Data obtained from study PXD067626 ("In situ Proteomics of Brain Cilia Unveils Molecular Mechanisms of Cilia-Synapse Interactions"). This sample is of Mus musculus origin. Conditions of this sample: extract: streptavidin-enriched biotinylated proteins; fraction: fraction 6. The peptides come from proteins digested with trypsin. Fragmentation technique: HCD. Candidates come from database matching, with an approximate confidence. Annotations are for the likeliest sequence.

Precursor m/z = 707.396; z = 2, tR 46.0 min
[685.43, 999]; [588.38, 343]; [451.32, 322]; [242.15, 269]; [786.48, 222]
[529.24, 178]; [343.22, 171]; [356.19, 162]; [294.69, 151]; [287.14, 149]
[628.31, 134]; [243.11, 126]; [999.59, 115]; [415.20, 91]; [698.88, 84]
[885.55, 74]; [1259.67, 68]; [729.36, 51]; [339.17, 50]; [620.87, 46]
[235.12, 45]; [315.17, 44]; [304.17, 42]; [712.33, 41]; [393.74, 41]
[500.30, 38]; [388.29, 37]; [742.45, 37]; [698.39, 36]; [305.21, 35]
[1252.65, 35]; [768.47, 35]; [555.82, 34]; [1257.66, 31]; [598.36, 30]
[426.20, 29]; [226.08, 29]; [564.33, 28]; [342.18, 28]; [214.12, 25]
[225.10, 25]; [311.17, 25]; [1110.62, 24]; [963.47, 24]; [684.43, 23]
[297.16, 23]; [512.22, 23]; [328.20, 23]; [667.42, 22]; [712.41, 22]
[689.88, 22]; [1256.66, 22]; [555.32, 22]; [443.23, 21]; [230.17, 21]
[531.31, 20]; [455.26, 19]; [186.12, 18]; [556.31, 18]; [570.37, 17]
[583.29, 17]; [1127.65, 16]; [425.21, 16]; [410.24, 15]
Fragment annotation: {"y3+": 685.43, "y2+": 588.38, "y1+": 451.32, "int LQ": 242.15, "y4+": 786.48, "b4+": 529.24, "int LQN": 356.19, "b2+": 287.14, "b5+": 628.31, "int QN": 243.11, "y6+": 999.59, "b3+": 415.20, "parent-NH3++": 698.88, "y5+": 885.55, "b6+": 729.36, "y8++": 620.87, "int PH": 235.12, "int NVT": 315.17, "b6-NH3+": 712.33, "y4++": 393.74, "y6++": 500.30, "parent-H2O++": 698.39, "whole tag": 305.21, "y4-H2O+": 768.47, "y7-NH3++": 555.82, "y7++": 564.33, "int QNV": 342.18, "int NV": 214.12, "y7-NH3+": 1110.62, "b8+": 963.47, "int NVT-H2O": 297.16, "b4-NH3+": 512.22, "y3-H2O+": 667.42, "y7-H2O++": 555.32, "int QNVT": 443.23, "int LQNV": 455.26, "int NV-CO": 186.12, "y2-H2O+": 570.37, "y7+": 1127.65}
Rank 1: [+42.0106]-MLQNVTPHK[+304.2071] (confidence 99%)
Molecular formula: C56[13C]7H105N15[15N]2O17S
Calculated mass: 1412.7771 Da
Cleavages seen: 8 of 8
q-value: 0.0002
Source protein: Bromodomain-containing protein 2 (Brd2, Q7JJ13)
Measured neutral mass: 1412.777 Da
Order not shown by the fragments: none